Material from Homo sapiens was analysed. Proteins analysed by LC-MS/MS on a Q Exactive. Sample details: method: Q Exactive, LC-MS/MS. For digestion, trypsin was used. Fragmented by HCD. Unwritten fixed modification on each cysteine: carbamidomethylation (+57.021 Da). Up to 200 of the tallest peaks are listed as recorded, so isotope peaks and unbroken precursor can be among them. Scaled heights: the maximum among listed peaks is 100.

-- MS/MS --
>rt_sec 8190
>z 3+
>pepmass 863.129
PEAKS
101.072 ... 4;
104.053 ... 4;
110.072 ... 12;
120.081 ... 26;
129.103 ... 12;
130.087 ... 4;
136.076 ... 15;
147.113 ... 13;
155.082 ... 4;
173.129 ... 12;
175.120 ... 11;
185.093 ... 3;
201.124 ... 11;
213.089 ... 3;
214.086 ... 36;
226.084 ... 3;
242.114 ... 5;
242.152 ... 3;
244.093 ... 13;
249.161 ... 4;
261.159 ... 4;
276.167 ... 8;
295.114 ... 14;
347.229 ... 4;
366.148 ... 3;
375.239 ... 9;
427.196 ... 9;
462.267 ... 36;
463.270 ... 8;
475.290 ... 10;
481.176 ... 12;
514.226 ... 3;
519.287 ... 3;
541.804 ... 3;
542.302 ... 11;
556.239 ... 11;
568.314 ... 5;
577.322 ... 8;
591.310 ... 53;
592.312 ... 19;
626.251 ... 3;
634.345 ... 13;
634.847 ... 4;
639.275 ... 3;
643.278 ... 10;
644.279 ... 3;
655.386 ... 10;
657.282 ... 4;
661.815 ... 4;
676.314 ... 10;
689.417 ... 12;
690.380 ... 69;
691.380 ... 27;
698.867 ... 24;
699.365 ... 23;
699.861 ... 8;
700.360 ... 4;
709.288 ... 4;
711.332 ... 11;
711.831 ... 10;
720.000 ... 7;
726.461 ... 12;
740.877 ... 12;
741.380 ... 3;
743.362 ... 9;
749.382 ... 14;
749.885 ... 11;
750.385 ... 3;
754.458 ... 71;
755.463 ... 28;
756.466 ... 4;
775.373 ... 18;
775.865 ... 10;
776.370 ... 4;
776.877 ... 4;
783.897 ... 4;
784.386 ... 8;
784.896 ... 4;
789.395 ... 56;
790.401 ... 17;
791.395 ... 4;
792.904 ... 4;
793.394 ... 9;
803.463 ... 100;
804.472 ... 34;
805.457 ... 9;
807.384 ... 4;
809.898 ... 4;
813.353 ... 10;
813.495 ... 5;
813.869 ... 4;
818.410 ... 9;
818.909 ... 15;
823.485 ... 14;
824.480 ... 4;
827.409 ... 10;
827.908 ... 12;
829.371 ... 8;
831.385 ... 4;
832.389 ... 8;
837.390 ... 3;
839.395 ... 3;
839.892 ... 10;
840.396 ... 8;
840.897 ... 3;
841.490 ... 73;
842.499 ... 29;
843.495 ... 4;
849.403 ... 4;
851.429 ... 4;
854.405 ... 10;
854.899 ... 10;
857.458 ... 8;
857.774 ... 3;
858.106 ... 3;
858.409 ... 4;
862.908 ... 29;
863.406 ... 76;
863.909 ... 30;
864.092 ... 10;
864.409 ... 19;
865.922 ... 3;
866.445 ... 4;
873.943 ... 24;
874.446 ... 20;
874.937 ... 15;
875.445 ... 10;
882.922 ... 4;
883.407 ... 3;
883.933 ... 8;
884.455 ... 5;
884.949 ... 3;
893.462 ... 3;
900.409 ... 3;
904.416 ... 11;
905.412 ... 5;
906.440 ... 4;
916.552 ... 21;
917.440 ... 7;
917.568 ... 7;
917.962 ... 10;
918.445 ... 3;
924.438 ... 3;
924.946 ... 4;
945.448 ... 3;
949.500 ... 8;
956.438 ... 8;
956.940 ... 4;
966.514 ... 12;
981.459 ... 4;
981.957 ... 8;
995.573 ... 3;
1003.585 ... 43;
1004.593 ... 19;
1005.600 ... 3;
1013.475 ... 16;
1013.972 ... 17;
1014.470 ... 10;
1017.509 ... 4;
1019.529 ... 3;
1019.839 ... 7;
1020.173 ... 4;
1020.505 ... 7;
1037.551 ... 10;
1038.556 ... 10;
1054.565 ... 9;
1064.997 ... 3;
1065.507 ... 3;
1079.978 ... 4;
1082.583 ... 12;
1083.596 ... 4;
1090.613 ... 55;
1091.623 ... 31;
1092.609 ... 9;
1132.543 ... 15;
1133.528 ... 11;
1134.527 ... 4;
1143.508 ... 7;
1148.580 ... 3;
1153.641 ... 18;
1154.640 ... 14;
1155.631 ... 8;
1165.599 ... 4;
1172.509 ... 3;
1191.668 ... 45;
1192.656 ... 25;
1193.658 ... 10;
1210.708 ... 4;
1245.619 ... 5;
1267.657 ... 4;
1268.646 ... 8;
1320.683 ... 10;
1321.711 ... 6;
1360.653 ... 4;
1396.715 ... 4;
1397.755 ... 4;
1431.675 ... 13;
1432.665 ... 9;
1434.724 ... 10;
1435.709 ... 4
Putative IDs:
* VTGQRLVSPGSANETSSILVESVTR, probability 0.99
Modified residues: none
Theoretical neutral mass: 2586.3613 Da
Matched intensity: 53%
Cleavages seen: 21 of 24
From protein: Filamin-B (FLNB, O75369)
Location: 2471-2495
Neutral mass: 2586.365 Da
Peak annotations: 101.072 imm. Q; 155.082 internal PG; 173.129 a2; 175.120 y1; 185.093 internal SP; 201.124 b2; 226.084 internal NE-H2O; 242.114 internal SPG; 244.093 internal NE; 276.167 y2; 375.239 y3; 427.196 internal PGSAN; 462.267 y4; 463.270 y4+i; 541.804 b11^2; 542.302 b5; 556.239 internal PGSANE; 568.314 b12-H2O^2; 577.322 b12^2; 591.310 y5; 592.312 y5+i; 634.345 b13^2; 634.847 b13^2+i; 655.386 b6; 690.380 y6; 691.380 y6+i; 698.867 b14^2; 699.365 b14^2+i; 699.861 b14^2+2i; 700.360 b14^2+3i; 726.461 a7; 740.877 b15-NH3^2; 741.380 b15-NH3^2+i; 749.382 b15^2; 749.885 b15^2+i; 750.385 b15^2+2i; 754.458 b7; 755.463 b7+i; 756.466 b7+2i; 783.897 b16-H2O^2; 784.386 b16-NH3^2; 792.904 b16^2; 803.463 y7; 804.472 y7+i; 813.495 a8; 823.485 b8-H2O; 827.409 b17-H2O^2; 827.908 b17-NH3^2; 841.490 b8; 842.499 b8+i; 843.495 b8+2i; 857.458 prec-NH3^3; 873.943 y17^2; 874.446 y17^2+i; 884.455 b18-NH3^2; 884.949 b18-NH3^2+i; 916.552 y8; 949.500 b19^2; 995.573 b10; 1003.585 y9; 1004.593 y9+i; 1005.600 y9+2i; 1054.565 b21-H2O^2; 1082.583 b11; 1083.596 b11+i; 1090.613 y10; 1091.623 y10+i; 1153.641 b12; 1154.640 b12+i; 1165.599 y22^2; 1191.668 y11; 1267.657 b13; 1320.683 y12; 1396.715 b14; 1434.724 y13